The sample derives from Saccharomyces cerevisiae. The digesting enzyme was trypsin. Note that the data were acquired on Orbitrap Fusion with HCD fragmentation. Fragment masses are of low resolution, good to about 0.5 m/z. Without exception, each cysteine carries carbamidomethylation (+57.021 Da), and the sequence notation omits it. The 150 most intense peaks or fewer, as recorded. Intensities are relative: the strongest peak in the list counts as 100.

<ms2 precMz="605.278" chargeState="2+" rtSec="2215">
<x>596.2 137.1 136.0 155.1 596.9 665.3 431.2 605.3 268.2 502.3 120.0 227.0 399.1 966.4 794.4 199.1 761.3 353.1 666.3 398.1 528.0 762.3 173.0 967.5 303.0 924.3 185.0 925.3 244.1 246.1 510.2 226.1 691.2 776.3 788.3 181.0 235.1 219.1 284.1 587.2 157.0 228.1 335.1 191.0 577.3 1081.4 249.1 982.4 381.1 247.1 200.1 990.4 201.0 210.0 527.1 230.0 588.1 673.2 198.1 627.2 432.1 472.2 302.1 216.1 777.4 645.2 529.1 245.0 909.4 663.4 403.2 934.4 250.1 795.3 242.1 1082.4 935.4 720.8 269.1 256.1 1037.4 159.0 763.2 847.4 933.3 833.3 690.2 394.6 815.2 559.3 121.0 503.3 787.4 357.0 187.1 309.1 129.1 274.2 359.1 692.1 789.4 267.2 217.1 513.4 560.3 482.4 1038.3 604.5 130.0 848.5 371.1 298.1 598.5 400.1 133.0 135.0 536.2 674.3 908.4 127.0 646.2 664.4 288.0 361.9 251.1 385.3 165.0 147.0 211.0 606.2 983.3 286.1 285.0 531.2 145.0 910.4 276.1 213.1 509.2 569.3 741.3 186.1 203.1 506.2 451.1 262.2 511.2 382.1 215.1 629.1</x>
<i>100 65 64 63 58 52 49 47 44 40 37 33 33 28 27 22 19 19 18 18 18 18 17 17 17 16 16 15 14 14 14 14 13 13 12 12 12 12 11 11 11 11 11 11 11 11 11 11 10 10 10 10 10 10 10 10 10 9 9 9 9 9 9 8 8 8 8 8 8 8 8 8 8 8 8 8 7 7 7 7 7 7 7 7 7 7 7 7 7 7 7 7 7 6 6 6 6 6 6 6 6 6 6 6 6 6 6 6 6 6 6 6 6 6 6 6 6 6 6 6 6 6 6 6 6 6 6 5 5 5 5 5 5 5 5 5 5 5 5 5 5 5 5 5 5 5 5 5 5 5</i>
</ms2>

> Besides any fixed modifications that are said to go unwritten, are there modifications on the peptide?
Yes, report a heavy SILAC label on K10.

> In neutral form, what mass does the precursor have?
Multiplying (m/z − 1.00728) by 2 gives a neutral mass of 1208.541 Da.

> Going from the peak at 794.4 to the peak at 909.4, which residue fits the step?
The gap equals 115.0 and corresponds to aspartate (D), which has a residue mass of 115.0.

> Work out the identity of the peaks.
mz,ion
155.1,y1 +K(+8.01)
268.2,y2 +L
431.2,y3 +Y
502.3,y4 +A
665.3,y5 +Y
794.4,y6 +E
909.4,y7 +D
966.4,y8 +G
1081.4,y9 +D
244.1,b2 +QD
137.1,y1-H2O
226.1,b2-H2O
227.0,b2-NH3
284.1,b3-NH3
398.1,b4-H2O
399.1,b4-NH3
527.1,b5-H2O
690.2,b6-H2O
691.2,b6-NH3
761.3,b7-H2O
924.3,b8-H2O
1037.4,b9-H2O
216.1,a2
596.2,precursor-H2O++
136.0,imm Y
400.1,b4-NH3 isotope
432.1,y3 isotope
503.3,y4 isotope
666.3,y5 isotope
692.1,b6-NH3 isotope
795.3,y6 isotope
910.4,y7 isotope
967.5,y8 isotope
1082.4,y9 isotope

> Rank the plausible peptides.
QDGDEYAYLK(+8.01)
Probability: 99%

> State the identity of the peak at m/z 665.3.
Identity of m/z 665.3: y5 - the last 5 residues (YAYLK), charge 1+.

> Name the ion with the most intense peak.
m/z 596.2 represents precursor-H2O++, namely the whole peptide after loss of water.

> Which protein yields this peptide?
Uncharacterized protein YGR266W (YGR266W, P53326), residues 322 to 331.